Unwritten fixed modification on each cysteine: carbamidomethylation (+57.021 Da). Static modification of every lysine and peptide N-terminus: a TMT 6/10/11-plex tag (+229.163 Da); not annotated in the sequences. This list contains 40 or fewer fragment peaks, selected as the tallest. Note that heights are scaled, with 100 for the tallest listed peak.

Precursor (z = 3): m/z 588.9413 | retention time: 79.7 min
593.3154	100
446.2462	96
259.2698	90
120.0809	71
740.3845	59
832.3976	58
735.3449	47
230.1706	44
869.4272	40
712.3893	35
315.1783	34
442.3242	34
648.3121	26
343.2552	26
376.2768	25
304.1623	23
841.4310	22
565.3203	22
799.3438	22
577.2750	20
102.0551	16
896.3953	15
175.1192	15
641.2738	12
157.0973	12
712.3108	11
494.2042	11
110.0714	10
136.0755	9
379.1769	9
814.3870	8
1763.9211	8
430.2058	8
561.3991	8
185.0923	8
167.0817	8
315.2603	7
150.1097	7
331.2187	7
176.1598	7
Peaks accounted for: 175.1192 is y(1) +R, 379.1769 is y(3) +M(ox)G, 494.2042 is y(4) +D, 641.2738 is y(5) +F, 712.3108 is y(6) +A, 799.3438 is y(7) +S, 896.3953 is y(8) +P, 331.2187 is b(1) +T, 446.2462 is b(2) +D, 593.3154 is b(3) +F, 740.3845 is b(4) +F, 869.4272 is b(5) +E, 315.1783 is y(3)-CH4SO, 430.2058 is y(4)-CH4SO, 577.2750 is y(5)-CH4SO, 648.3121 is y(6)-CH4SO, 735.3449 is y(7)-CH4SO, 832.3976 is y(8)-CH4SO, 565.3203 is a(3), 712.3893 is a(4), 841.4310 is a(5), 157.0973 is int PS-CO, 167.0817 is int PS-H2O, 185.0923 is int PS, 102.0551 is E immonium, 120.0809 is F immonium, 230.1706 is tag ion
ID: TDFFEPSAFDM(ox)GR
Match confidence: 99%
Modifications: oxidation on M11
Monoisotopic mass: 1763.8028 Da
Matched intensity: 76%
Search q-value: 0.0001
Protein match: Surfactin synthase subunit 2 (srfAB, Q04747)
Residues: 3479-3491
Taxon: Bacillus subtilis
Neutral mass: 1763.802 Da
Order not fixed by the main ion series: M11-G12

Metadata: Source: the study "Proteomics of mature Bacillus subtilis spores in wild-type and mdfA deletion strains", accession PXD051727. The sample derives from Bacillus subtilis PY79. Conditions of this sample: strain: PY79; material: mature spores; extract: high pH reversed-phase peptide fraction; fraction: 3. The protein sample was treated with trypsin for digestion. For these measurements the instrument was Orbitrap Fusion.